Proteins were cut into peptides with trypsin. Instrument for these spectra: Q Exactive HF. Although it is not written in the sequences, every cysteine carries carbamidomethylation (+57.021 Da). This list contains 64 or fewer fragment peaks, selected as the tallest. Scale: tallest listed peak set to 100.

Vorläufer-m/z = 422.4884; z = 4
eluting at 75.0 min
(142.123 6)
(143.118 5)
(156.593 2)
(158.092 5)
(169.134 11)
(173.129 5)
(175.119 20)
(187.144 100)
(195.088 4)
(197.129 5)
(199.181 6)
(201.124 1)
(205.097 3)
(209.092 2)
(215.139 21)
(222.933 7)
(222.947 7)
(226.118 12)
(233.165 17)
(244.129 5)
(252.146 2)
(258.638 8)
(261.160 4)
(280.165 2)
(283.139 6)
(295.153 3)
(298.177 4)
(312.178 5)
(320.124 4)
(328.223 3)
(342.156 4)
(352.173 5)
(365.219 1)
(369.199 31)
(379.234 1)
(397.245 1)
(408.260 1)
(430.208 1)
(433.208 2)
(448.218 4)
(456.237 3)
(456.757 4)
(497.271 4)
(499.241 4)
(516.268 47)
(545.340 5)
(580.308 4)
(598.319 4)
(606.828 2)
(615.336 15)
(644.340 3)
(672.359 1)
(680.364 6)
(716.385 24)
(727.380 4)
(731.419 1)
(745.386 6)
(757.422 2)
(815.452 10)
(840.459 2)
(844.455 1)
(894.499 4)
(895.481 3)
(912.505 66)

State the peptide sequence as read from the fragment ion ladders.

A neutral mass of 1685.924 Da follows from the precursor at m/z 422.4884 with charge 4+.

Reading the y ions from the C-terminus, with water plus a proton (19.018) as the start:
y1 175.119: +156.101 = R
y2 312.178: +137.059 = H
y3 369.199: +57.021 = G
y4 516.268: +147.069 = F
y5 615.336: +99.068 = V
y6 716.385: +101.049 = T
y7 815.452: +99.067 = V
y8 912.505: +97.053 = P
Last y ion to MH+: 774.43 = a gap (residues unknown)

b ions, from the N-terminus, starting at a proton (1.007):
b2 215.139: +214.132 = a gap (could be L/I + T, in either order)
b3 328.223: +113.084 = L/I

The complement of y 912.505 lies 447.21 from b 328.223: a gap (residues unknown)

Putting the steps together: [214.132]L[447.21]PVTVFGHR. This is not a full sequence. L is written for L/I.

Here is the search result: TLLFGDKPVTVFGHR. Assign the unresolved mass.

214.132: TL, 214.132 by calculation
447.21: FGDK, 447.212 by calculation
Total: 1685.925 Da calculated, 1685.924 Da from the precursor.

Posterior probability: 99%
Identified fragments: 156.59 -> y2++, 158.09 -> y1-NH3+, 173.13 -> internal VT-CO, 175.12 -> y1+, 187.14 -> a2+, 195.09 -> internal GH, 197.13 -> b2-H2O+, 201.12 -> internal VT, 205.10 -> internal FG, 215.14 -> b2+, 233.17 -> internal LF-CO, 244.13 -> internal DK, 258.64 -> y4++, 261.16 -> internal LF, 280.17 -> internal PVT-H2O, 295.15 -> y2-NH3+, 298.18 -> internal PVT, 312.18 -> y2+, 320.12 -> internal FGD, 328.22 -> b3+, 342.16 -> internal FGH, 352.17 -> y3-NH3+, 369.20 -> y3+, 397.25 -> internal PVTV, 433.21 -> internal LFGD, 448.22 -> internal FGDK, 456.76 -> y8++, 499.24 -> y4-NH3+, 516.27 -> y4+, 606.83 -> y11++, 615.34 -> y5+, 680.36 -> y12++, 716.39 -> y6+, 757.42 -> b7-H2O+, 815.45 -> y7+, 894.50 -> y8-H2O+, 895.48 -> y8-NH3+, 912.51 -> y8+